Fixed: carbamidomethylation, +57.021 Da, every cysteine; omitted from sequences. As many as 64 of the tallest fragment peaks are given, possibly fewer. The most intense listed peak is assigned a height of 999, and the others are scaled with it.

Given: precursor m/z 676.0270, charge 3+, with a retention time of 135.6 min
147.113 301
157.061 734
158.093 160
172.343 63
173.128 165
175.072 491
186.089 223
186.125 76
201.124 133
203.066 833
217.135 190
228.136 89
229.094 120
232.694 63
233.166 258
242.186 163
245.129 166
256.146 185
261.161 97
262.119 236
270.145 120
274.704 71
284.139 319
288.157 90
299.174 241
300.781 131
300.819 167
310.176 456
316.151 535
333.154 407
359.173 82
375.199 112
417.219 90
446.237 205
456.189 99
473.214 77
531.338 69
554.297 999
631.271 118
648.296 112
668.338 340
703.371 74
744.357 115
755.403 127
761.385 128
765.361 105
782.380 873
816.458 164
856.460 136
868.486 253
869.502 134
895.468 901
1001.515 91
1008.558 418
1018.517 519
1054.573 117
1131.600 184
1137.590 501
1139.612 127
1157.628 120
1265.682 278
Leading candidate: SDLFNALKEIINNPFYK (almost certain)
Modified residues: none | Calculated monoisotopic mass: 2025.0571 Da | Cleavages seen: 12 of 16 | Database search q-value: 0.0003 | Observed mass: 2025.059 Da
Peak identities: 554.297 (y4) | 895.468 (y7) | 782.380 (y6) | 203.066 (b2) | 316.151 (b3) | 1018.517 (b9) | 1137.590 (y9) | 175.072 (a2) | 310.176 (y2) | 1008.558 (y8) | 333.154 (int(FNA)) | 668.338 (y5) | 147.113 (y1) | 1265.682 (y10) | 233.166 (int(LF-CO)) | 299.174 (int(NAL)) | 262.119 (int(FN)) | 186.089 (int(NA)) | 446.237 (int(LFNA)) | 217.135 (int(PF-CO)) | 1131.600 (b10) | 245.129 (int(PF)) | 242.186 (int(LK)) | 158.093 (int(NA-CO)) | 761.385 (b7) | 229.094 (int(NN)) | 631.271 (b6-NH3) | 744.357 (b7-NH3) | 375.199 (int(LFN)) | 648.296 (b6) | 765.361 (y6-NH3) | 261.161 (int(LF)) | 288.157 (a3) | 359.173 (int(NPF)) | 473.214 (int(NNPF))

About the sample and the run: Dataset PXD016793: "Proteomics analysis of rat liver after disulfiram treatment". The sample analysed here came from Rattus norvegicus. Sample details: strain: Sprague-Dawley; material: liver; treatment: none (standard diet alone); dose: 0 mg/kg body weight; medium: standard diet; time: 12 weeks. The protein sample was treated with trypsin for digestion. The instrument was Q Exactive, and the fragmentation method was HCD.